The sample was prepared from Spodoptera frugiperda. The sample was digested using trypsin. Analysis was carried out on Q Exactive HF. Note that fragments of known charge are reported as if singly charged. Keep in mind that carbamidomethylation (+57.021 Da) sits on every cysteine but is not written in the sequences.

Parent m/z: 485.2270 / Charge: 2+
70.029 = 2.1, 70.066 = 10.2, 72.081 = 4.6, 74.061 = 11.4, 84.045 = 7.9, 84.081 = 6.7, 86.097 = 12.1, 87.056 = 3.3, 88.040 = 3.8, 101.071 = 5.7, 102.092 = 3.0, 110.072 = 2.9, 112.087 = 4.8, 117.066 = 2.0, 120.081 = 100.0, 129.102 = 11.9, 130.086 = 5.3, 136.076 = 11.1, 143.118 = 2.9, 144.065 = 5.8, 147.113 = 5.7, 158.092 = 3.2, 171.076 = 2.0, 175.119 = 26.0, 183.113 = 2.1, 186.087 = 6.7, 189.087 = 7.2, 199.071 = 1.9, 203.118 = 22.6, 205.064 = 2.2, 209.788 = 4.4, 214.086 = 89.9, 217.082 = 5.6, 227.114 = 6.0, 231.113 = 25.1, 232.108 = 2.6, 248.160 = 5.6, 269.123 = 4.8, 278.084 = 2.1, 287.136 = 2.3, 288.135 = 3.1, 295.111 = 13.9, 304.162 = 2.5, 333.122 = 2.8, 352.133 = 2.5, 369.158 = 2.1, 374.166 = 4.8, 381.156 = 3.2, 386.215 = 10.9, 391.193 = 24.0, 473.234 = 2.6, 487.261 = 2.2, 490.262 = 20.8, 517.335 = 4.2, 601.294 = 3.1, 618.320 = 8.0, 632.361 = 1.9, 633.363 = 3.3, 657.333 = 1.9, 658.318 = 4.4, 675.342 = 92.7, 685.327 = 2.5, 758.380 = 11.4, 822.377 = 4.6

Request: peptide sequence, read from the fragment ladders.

The precursor at m/z 485.2270 with charge 2+ has a neutral mass of 968.439 Da.

Here is the y series, read from the C-terminus and starting from water plus a proton (19.018):
y1 175.119: +156.101 = R
y2 304.162: +129.043 = E
y3 391.193: +87.031 = S
y4 490.262: +99.069 = V
y5 618.320: +128.058 = Q
y6 675.342: +57.022 = G
y7 822.377: +147.035 = M(+15.99)
From: last y ion; to: whole peptide (MH+); difference: 147.07 = F

b-ion series, N-terminus onward, starting at 1.007 (a proton):
b2 295.111: +294.104 = possibly F + M(+15.99), or M + Y (order not shown)
b3 352.133: +57.022 = G

The matching peptide is FM[+15.9949]GQVSER; 968.439 Da is its calculated mass.

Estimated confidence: 0.99
Assignments:
- 72.081: imm. V
- 84.045: imm. E-H2O
- 101.071: imm. Q
- 112.087: imm. R-NH3
- 120.081: imm. F
- 158.092: y1-NH3
- 175.119: y1
- 186.087: internal GQ
- 189.087: internal SE-CO
- 199.071: internal SE-H2O
- 205.064: internal M[+15.9949]G
- 217.082: internal SE
- 231.113: b2-CH4SO
- 287.136: y2-NH3
- 288.135: b3-CH4SO
- 295.111: b2
- 304.162: y2
- 333.122: internal M[+15.9949]GQ
- 352.133: b3
- 374.166: y3-NH3
- 391.193: y3
- 473.234: y4-NH3
- 490.262: y4
- 601.294: y5-NH3
- 618.320: y5
- 657.333: y6-H2O
- 658.318: y6-NH3
- 675.342: y6
- 758.380: y7-CH4SO
- 822.377: y7